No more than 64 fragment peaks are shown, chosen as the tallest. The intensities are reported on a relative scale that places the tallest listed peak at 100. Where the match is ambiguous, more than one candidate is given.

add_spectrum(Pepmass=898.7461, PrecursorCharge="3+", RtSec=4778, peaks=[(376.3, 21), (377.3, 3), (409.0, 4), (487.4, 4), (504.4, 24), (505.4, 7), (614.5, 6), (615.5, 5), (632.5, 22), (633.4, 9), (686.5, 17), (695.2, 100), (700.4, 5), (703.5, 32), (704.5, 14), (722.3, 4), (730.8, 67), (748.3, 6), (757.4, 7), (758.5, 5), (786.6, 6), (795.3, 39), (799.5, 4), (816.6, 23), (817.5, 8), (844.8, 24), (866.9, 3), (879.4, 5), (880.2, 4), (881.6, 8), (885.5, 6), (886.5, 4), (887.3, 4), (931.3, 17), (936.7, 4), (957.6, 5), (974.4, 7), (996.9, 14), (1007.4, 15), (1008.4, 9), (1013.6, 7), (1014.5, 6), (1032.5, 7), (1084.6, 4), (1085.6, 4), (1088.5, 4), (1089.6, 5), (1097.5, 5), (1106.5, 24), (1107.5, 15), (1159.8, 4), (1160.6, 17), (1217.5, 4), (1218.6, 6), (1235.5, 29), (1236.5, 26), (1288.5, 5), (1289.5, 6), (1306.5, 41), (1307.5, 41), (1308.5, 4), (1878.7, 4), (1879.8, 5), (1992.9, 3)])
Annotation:
- 376.3: y_1+ +K[+229.1629]
- 504.4: y_2+ +Q
- 632.5: y_3+ +Q
- 703.5: y_4+ +A
- 816.6: y_5+ +I
- 409.0: y_5++
- 695.2: y_11++
- 730.8: y_12++ +A
- 795.3: y_13++ +E
- 844.8: y_14++ +V
- 748.3: b_7+
- 879.4: b_8+ +M
- 1007.4: b_9+ +Q
- 1106.5: b_10+ +V
- 1235.5: b_11+ +E
- 1306.5: b_12+ +A
- 1878.7: b_18+
- 487.4: y_2-NH3+
- 614.5: y_3-H2O+
- 799.5: y_5-NH3+
- 1088.5: b_10-H2O+
- 1217.5: b_11-H2O+
- 1288.5: b_12-H2O+
- 1289.5: b_12-NH3+
- 881.6: b_17-H2O++
- 931.3: b_18-H2O++ or b_18-NH3++
- 377.3: y_1+ isotope
- 505.4: y_2+ isotope
- 633.4: y_3+ isotope
- 704.5: y_4+ isotope
- 817.5: y_5+ isotope
- 1008.4: b_9+ isotope
- 1107.5: b_10+ isotope
- 1236.5: b_11+ isotope
- 1307.5: b_12+ isotope
- 1879.8: b_18+ isotope
Assignment: DDGEDSEMQVEAPSDSSVIAQQK[+229.1629], probability 99%
PTMs: a TMT 6/10/11-plex tag on K23
Molecular formula: C106[13C]4H177N28[15N]O47S
Theoretical neutral mass: 2693.2177 Da
Error: -0.5 ppm
Matched intensity: 80%
Cleavages seen: 11 of 22
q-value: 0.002
Source protein: Cleavage and polyadenylation specificity factor subunit 2 (CPSF2, Q9P2I0)
Protein positions: 655-677
Protein's organism: Homo sapiens
Precursor neutral mass: 2693.216 Da
Order not shown by the fragments: D1-E7, P13-V18

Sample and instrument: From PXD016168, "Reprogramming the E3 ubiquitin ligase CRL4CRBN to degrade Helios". The sample is from Homo sapiens. Sample details: run type: fraction series; strain: Jurkat; material: cells; health: T-cell acute lymphoblastic leukemia cell line; time: 4 hours; tmt channels: vehicle (DMSO) x3, ALV1 1 µM, ALV2 1 µM; fraction: 21. Proteolytic enzyme: trypsin. MS instrument: Orbitrap Fusion Lumos | fragmentation: CID. Low-resolution MS/MS; allow 0.5 m/z on fragment masses.